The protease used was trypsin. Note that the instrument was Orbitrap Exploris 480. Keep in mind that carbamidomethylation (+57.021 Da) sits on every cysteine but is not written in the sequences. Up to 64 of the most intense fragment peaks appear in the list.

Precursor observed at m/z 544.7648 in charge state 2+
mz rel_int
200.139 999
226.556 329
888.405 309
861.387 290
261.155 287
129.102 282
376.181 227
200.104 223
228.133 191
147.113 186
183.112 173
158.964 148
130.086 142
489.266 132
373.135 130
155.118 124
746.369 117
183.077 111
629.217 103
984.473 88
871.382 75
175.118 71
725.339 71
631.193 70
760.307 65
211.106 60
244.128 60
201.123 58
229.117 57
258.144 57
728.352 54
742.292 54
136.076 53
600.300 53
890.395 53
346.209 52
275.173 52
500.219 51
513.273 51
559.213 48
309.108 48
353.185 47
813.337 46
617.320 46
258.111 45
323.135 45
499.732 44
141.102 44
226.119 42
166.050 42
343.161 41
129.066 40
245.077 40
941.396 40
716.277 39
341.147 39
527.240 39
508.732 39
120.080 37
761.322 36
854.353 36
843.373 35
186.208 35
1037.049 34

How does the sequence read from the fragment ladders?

Converting the precursor at m/z 544.7648 (2+) to neutral mass gives 1087.515 Da.

Take water plus a proton (19.018) as the start and read the y series from the C-terminus:
y1 147.113: +128.095 = K
y2 261.155: +114.042 = N
y3 376.181: +115.026 = D
y4 489.266: +113.085 = L/I
y5 617.320: +128.054 = Q
y6 746.369: +129.049 = E
y7 861.387: +115.018 = D
Gap between the last y ion and the whole peptide (MH+): 227.14 = maybe A + R, or L/I + N, or Q + V; order not shown

Stepping through the b ions from the N-terminus, beginning from a proton (1.007):
b2 228.133: +227.126 = maybe A + R, or L/I + N, or Q + V; order not shown
b3 343.161: +115.028 = D

So far the sequence reads [227.126]DEQLDNK, with masses in place of the unread parts. L stands for leucine or isoleucine, which have the same mass.

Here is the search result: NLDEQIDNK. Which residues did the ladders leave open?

Gap 227.126 -> NL (227.127)
Whole peptide: calculated 1087.515 Da, measured 1087.515.

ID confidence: very high, 99%
Interpreted peaks:
147.113 → y(1) +K
261.155 → y(2) +N
376.181 → y(3) +D
489.266 → y(4) +I
617.320 → y(5) +Q
746.369 → y(6) +E
861.387 → y(7) +D
228.133 → b(2) +NL
343.161 → b(3) +D
129.102 → y(1)-H2O
130.086 → y(1)-NH3
244.128 → y(2)-NH3
600.300 → y(5)-NH3
728.352 → y(6)-H2O
843.373 → y(7)-H2O
211.106 → b(2)-NH3
200.139 → a(2)
201.123 → internal-LD-CO
229.117 → internal-LD
245.077 → internal-DE
373.135 → internal-DEQ